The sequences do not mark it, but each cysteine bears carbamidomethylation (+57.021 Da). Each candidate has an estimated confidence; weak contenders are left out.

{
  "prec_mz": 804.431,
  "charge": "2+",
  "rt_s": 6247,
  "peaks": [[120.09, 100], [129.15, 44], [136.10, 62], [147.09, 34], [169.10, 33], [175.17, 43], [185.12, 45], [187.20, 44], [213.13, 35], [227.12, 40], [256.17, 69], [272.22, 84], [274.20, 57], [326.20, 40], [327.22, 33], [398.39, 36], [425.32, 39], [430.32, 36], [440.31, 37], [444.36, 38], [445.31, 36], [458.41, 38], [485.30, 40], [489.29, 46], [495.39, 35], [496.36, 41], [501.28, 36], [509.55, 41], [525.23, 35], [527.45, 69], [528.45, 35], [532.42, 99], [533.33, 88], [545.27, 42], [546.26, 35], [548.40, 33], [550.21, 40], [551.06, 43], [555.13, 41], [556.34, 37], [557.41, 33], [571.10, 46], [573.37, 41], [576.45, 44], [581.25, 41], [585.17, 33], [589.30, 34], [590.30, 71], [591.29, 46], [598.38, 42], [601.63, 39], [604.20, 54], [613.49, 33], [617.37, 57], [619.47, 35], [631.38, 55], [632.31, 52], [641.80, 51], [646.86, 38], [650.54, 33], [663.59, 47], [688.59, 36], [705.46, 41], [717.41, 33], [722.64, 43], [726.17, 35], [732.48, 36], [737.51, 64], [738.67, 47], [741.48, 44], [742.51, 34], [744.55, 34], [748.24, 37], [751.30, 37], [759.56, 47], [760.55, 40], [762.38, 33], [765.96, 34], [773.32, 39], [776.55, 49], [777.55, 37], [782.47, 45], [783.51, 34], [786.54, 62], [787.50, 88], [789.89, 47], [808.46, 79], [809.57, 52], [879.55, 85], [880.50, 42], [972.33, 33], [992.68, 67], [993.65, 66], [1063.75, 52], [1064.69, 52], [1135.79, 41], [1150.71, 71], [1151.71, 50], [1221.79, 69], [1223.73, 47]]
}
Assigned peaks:
272.22,y2
590.30,y5
737.51,y6
808.46,y7
879.55,y8
992.68,y9
1063.75,y10
532.42,y10 2+
1150.71,y11
1221.79,y12
274.20,b3
458.41,b5
598.38,b7-H2O
147.09,a2
175.17,y1 or b2
440.31,b5-H2O or y8 2+
120.09,imm F
809.57,y7 isotope
880.50,y8 isotope
1151.71,y11 isotope
Matches:
#1 SSVIASALAAFGNFPR (prob. 99%)
Formula: C73H114N20O21 | Theoretical neutral mass: 1606.8467 Da | Cleavages seen: 10 of 15 | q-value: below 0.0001 | Source protein: Ubiquitin-conjugating enzyme subfamily protein (TGME49_259090, S8GLI3) | Protein positions: 231-246 | Protein's organism: Toxoplasma gondii

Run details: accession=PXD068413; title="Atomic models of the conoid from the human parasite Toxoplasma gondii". Species sampled: Toxoplasma gondii. Protein digestion was performed with trypsin. Recorded on Orbitrap Eclipse. Expect fragment mass errors of up to 0.5 m/z.